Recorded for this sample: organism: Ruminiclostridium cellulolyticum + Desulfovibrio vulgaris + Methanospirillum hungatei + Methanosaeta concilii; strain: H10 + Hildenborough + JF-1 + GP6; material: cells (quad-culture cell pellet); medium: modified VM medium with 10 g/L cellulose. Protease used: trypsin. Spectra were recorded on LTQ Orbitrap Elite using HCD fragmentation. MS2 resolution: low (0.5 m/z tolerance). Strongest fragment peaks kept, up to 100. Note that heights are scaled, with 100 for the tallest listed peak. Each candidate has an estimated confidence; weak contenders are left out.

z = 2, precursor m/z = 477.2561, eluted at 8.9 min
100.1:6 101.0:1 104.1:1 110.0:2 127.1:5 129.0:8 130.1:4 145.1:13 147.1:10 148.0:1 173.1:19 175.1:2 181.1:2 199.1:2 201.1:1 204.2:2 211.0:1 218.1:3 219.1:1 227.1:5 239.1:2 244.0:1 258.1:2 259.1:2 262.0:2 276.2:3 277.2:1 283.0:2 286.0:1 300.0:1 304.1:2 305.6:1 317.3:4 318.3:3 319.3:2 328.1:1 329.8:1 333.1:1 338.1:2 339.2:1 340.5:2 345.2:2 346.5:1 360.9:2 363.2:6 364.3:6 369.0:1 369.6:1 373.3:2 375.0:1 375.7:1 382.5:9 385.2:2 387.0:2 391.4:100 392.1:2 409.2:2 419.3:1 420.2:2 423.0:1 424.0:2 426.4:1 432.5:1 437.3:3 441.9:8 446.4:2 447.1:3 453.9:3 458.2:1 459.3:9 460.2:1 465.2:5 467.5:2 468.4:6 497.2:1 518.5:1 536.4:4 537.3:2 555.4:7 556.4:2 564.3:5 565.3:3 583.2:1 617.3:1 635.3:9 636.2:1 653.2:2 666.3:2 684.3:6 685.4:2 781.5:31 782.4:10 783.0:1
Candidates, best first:
1. ATPETHVAK, probability 99%
Modified residues: none; Chemical formula: C41H68N12O14; Calculated monoisotopic mass: 952.4978 Da; Error: -0.2 ppm; Matched intensity: 56%; Cleavages seen: 6 of 8; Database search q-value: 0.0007; Protein: PpiC-type peptidyl-prolyl cis-trans isomerase (Ccel_0751, B8I7X2); Protein positions: 33-41; Taxon: Ruminiclostridium cellulolyticum; Precursor neutral mass: 952.498 Da; Residues whose order the peaks leave open: A1-T2, T5-H6
Peak identities: y1 +K = 147.1, y2 +A = 218.1, y3 +V = 317.3, y5 +TH = 555.4, y6 +E = 684.3, y7 +P = 781.5, y7^2 = 391.4, b2 +AT = 173.1, y1-18 = 129.0, y4-17 = 437.3, y7-18^2 = 382.5, a2 = 145.1, parent-18^2 = 468.4, y5 M+1 = 556.4, y6 M+1 = 685.4, y7 M+1 = 782.4